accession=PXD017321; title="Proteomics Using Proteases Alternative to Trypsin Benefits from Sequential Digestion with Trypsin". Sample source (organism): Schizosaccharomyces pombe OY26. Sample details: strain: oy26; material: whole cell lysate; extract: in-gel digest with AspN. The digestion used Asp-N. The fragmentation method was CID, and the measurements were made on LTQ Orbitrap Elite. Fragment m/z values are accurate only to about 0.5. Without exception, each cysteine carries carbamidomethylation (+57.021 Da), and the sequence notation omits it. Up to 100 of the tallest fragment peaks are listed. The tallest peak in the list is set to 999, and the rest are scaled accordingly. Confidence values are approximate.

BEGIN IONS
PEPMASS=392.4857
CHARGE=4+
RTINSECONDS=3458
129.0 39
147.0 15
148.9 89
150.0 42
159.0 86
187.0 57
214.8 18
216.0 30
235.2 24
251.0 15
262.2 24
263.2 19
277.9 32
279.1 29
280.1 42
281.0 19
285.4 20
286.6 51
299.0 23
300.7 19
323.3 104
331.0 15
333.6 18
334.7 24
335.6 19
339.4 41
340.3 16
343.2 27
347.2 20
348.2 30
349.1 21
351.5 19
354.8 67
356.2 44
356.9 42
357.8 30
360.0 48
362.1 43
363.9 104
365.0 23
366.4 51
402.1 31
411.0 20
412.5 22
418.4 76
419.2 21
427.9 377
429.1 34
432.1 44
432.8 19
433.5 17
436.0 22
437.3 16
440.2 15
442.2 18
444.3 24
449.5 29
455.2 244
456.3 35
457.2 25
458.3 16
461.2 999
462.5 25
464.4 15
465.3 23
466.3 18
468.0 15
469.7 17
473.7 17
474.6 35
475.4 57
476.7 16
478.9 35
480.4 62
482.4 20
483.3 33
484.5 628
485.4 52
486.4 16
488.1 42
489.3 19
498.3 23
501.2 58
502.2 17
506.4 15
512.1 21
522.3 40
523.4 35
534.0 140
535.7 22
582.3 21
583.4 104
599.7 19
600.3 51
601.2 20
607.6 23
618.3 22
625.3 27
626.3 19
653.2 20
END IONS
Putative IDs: {"DASKVVITKLHLDK": 0.99}
Modifications: none
Precursor error: -0.3 ppm
Share of listed intensity explained: 54%
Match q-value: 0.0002
Order not shown by the fragments: D1-A2, S3-K4, T8-K9, L10-L12, D13-K14
Identified fragments: [(159.0, "a2+"), (187.0, "b2+"), (262.2, "y2+"), (323.3, "y8+++"), (402.1, "b4+"), (427.9, "y7++"), (455.2, "y12-H2O+++"), (461.2, "y12+++"), (484.5, "y8++"), (501.2, "b5+"), (502.2, "b5+ 13C"), (534.0, "y9++"), (583.4, "y10++"), (600.3, "b6+"), (601.2, "b6+ 13C"), (625.3, "y5+")]